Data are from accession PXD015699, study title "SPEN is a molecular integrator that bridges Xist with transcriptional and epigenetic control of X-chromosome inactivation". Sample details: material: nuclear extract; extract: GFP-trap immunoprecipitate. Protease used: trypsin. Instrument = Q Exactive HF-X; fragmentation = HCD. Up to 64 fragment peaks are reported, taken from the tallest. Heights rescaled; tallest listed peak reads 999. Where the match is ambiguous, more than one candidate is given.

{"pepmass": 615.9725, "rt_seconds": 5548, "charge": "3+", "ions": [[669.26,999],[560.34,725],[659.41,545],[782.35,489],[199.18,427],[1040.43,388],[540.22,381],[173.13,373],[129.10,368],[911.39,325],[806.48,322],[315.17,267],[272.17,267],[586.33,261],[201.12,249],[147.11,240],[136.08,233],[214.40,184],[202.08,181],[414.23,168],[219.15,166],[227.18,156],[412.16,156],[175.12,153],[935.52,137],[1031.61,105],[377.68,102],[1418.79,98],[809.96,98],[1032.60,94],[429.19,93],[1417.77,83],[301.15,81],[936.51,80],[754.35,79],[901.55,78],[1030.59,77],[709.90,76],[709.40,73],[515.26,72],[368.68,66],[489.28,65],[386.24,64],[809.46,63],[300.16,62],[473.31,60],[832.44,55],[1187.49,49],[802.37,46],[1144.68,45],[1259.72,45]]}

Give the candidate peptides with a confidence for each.
(pyro)-QYHQEIEEFVSNLVK
Confidence: almost certain

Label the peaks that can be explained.
  129.10 y1-H2O+
  136.08 immonium Y
  147.11 y1+
  202.08 internal SN
  301.15 internal VSN
  315.17 internal SNL
  412.16 b3+
  414.23 internal VSNL
  429.19 internal YHQ
  540.22 b4+
  560.34 y5+
  659.41 y6+
  669.26 b5+
  754.35 a6+
  782.35 b6+
  806.48 y7+
  911.39 b7+
  935.52 y8+
  1040.43 b8+
  1187.49 b9+

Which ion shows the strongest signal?
m/z 669.26 is due to b5+, that is, the first 5 residues (QYHQE), charge 1+.

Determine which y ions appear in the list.
y1, y5, y6, y7 and y8.